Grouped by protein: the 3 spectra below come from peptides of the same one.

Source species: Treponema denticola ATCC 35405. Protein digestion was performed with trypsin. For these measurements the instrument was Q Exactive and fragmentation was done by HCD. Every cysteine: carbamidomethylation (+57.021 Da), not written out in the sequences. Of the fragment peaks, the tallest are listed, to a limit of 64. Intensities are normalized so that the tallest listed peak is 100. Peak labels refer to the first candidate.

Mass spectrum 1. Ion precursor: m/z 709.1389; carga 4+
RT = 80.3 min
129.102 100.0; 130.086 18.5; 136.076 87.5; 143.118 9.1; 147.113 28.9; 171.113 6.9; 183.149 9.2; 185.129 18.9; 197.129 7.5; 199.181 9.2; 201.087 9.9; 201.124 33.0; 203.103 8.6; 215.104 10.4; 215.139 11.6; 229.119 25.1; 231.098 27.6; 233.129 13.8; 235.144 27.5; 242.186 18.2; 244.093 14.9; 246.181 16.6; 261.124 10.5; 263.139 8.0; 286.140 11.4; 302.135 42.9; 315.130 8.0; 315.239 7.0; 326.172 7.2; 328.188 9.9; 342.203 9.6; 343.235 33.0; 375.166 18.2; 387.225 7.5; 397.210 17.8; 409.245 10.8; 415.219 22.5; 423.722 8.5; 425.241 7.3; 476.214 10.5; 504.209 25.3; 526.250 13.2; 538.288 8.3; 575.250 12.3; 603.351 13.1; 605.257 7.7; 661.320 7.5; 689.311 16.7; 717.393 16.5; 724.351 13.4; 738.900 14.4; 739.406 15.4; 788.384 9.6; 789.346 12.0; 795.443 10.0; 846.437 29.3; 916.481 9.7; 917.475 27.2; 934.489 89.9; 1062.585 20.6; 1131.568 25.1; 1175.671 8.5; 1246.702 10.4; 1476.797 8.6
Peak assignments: 147.113 -> y1, 246.181 -> y2, 409.245 -> y3, 538.288 -> y4, 724.351 -> y6, 934.489 -> y8, 1062.585 -> y9, 1175.671 -> y10, 1246.702 -> y11, 1476.797 -> y13, 738.900 -> y13++, 795.443 -> y14++, 242.186 -> b2, 343.235 -> b3, 603.351 -> b5, 717.393 -> b6, 846.437 -> b7, 423.722 -> b7++, 917.475 -> b8, 1131.568 -> b10, 129.102 -> y1-H2O, 130.086 -> y1-NH3, 916.481 -> y8-H2O, 315.239 -> a3, 143.118 -> int AV-CO, 171.113 -> int AV, 185.129 -> int AL, 197.129 -> int IT-H2O, 201.087 -> int EA, 201.124 -> int DI-CO, 203.103 -> int TE-CO, 215.104 -> int VD, 215.139 -> int IT, 229.119 -> int DI, 231.098 -> int TE, 233.129 -> int PY-CO, 235.144 -> int YV-CO, 244.093 -> int NE, 261.124 -> int PY, 263.139 -> int YV, 286.140 -> int AVD, 302.135 -> int TEA, 315.130 -> int NEA, 328.188 -> int VDI, 342.203 -> int DII, 375.166 -> int PYN, 397.210 -> int PLGE, 415.219 -> int ITEA, 476.214 -> int TPYN, 504.209 -> int PYNE, 526.250 -> int PLGEE, 575.250 -> int PYNEA, 689.311 -> int PLGEEY, 136.076 -> immonium Y, 739.406 -> y13++ iso1
ID: KITPYNEAVDIITEALKPLGEEYVK (prob. 99%)

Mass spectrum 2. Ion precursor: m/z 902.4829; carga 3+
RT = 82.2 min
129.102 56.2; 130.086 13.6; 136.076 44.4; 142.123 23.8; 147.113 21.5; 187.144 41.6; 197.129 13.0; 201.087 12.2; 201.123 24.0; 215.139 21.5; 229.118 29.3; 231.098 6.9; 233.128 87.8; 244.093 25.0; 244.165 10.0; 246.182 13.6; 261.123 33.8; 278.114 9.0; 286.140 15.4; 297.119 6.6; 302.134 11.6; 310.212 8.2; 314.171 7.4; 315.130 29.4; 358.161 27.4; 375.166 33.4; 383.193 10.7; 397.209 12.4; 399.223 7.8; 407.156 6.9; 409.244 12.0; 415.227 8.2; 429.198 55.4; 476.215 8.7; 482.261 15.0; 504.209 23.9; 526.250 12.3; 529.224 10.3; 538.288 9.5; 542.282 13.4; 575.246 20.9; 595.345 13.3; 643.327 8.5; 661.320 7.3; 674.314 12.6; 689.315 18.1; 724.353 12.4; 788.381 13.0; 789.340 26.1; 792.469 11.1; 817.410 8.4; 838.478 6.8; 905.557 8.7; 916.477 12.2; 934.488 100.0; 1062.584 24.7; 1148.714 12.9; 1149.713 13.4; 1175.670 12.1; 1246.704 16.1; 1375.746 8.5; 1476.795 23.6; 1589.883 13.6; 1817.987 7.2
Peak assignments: 147.113 -> y1, 246.182 -> y2, 409.244 -> y3, 538.288 -> y4, 724.353 -> y6, 934.488 -> y8, 1062.584 -> y9, 1175.670 -> y10, 1246.704 -> y11, 1375.746 -> y12, 1476.795 -> y13, 1589.883 -> y14, 1817.987 -> y16, 215.139 -> b2, 129.102 -> y1-H2O, 130.086 -> y1-NH3, 916.477 -> y8-H2O, 197.129 -> b2-H2O, 187.144 -> a2, 286.140 -> int AVD, 297.119 -> int NEA-H2O, 302.134 -> int TEA, 314.171 -> int EAL, 315.130 -> int NEA, 375.166 -> int PYN, 397.209 -> int PLGE, 399.223 -> int AVDI, 407.156 -> int YNE, 429.198 -> int LGEE, 476.215 -> int TPYN, 504.209 -> int PYNE, 526.250 -> int PLGEE, 575.246 -> int PYNEA, 674.314 -> int PYNEAV, 689.315 -> int PLGEEY, 136.076 -> immonium Y
ID: ITPYNEAVDIITEALKPLGEEYVK (prob. 99%)

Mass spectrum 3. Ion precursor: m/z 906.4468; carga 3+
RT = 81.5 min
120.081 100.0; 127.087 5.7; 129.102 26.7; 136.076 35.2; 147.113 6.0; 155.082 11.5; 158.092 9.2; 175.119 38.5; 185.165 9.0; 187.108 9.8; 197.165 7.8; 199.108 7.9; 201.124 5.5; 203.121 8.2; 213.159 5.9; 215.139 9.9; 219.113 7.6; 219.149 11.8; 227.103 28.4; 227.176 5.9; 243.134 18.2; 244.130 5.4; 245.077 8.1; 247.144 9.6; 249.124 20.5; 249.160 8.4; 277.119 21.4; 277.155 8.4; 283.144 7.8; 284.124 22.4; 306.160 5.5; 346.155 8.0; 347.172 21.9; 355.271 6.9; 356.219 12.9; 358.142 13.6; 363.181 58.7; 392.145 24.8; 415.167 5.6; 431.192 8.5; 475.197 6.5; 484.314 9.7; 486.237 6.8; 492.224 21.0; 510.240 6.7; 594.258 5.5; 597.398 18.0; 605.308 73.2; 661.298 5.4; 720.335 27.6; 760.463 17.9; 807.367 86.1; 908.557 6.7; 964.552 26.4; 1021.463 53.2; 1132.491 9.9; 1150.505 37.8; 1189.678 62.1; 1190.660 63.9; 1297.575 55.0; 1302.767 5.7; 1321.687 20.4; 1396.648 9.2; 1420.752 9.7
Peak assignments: 175.119 -> y1, 306.160 -> y2, 363.181 -> y3, 492.224 -> y4, 605.308 -> y5, 720.335 -> y6, 807.367 -> y7, 1021.463 -> y9, 1150.505 -> y10, 1297.575 -> y11, 1396.648 -> y12, 355.271 -> b3, 484.314 -> b4, 597.398 -> b5, 760.463 -> b6, 964.552 -> b8, 1321.687 -> b11, 1420.752 -> b12, 158.092 -> y1-NH3, 346.155 -> y3-NH3, 475.197 -> y4-NH3, 1132.491 -> y10-H2O, 127.087 -> int GP-CO, 155.082 -> int GP, 187.108 -> int VS, 199.108 -> int PE-CO, 215.139 -> int LE-CO, 219.149 -> int VF-CO, 227.103 -> int PE, 227.176 -> int LL, 243.134 -> int LE, 245.077 -> int ED, 247.144 -> int VF, 249.124 -> int FE-CO, 249.160 -> int LY-CO, 277.119 -> int FE, 277.155 -> int LY, 284.124 -> int GPE, 356.219 -> int LLE, 358.142 -> int PEM, 392.145 -> int FED, 415.167 -> int GPEM, 431.192 -> int FGPE, 120.081 -> immonium F, 136.076 -> immonium Y
ID: KLLELYFGPEMVFEDVSDLEGMR (prob. 99%)

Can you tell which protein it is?
Oligopeptidase F (pepF, Q73JD6).

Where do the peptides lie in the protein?
KITPYNEAVDIITEALKPLGEEYVK (340-364), ITPYNEAVDIITEALKPLGEEYVK (341-364), KLLELYFGPEMVFEDVSDLEGMR (517-539).

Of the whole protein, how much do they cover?
The protein has 629 residues and they cover 48 of them (8%).